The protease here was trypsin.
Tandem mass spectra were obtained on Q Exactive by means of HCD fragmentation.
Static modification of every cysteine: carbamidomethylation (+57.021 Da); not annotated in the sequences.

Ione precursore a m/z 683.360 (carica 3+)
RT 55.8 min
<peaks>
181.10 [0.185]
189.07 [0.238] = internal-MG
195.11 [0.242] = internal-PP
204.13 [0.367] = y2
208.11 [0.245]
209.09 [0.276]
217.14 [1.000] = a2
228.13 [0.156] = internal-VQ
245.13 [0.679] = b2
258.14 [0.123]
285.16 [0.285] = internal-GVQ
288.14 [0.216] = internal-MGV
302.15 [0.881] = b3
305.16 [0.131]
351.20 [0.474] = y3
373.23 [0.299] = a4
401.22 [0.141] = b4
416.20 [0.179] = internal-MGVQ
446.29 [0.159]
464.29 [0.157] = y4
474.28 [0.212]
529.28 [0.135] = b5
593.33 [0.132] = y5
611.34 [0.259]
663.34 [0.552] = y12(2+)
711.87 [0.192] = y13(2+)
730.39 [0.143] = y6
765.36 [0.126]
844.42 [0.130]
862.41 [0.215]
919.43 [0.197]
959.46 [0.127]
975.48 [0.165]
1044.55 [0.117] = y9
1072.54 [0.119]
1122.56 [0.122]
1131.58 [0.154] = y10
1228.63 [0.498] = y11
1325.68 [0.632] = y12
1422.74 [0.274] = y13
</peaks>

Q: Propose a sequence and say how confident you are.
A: IMGVQPPPPSSLNHELFGK
ID confidence: 0.99